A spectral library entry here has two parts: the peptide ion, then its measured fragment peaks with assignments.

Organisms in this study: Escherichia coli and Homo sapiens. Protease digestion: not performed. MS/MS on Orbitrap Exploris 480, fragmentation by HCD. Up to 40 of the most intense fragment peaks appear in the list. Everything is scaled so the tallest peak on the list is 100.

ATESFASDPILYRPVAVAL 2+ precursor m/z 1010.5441
<pre>
120.081 ... 7 "imm. F"
129.102 ... 4
134.641 ... 4
155.082 ... 7 "b2-H2O"
167.020 ... 4
171.113 ... 4 "internal VA"
173.092 ... 9 "b2"
203.139 ... 5 "y2"
235.108 ... 5 "internal SF"
284.124 ... 10 "b3-H2O"
300.118 ... 4 "internal SDP"
302.136 ... 4 "b3"
306.145 ... 5 "internal SFA"
346.140 ... 5
371.158 ... 12 "b4-H2O"
389.171 ... 8 "b4"
490.233 ... 4
500.214 ... 7
508.241 ... 5 "a5"
518.225 ... 12 "b5-H2O"
536.235 ... 5 "b5"
571.249 ... 4
589.261 ... 9 "b6-H2O"
607.271 ... 5 "b6"
725.467 ... 13 "y7"
791.319 ... 4 "b8-H2O"
809.328 ... 4 "b8"
888.531 ... 17 "y8"
910.550 ... 4
1001.621 ... 16 "y9"
1080.658 ... 5
1211.752 ... 100 "y11"
1282.716 ... 5
1326.778 ... 18 "y12"
1413.813 ... 33 "y13"
1451.725 ... 5 "b13"
1484.849 ... 25 "y14"
1631.922 ... 6 "y15"
1718.931 ... 4 "y16"
1719.923 ... 5 "y16 M+1"
</pre>
Probability: 0.99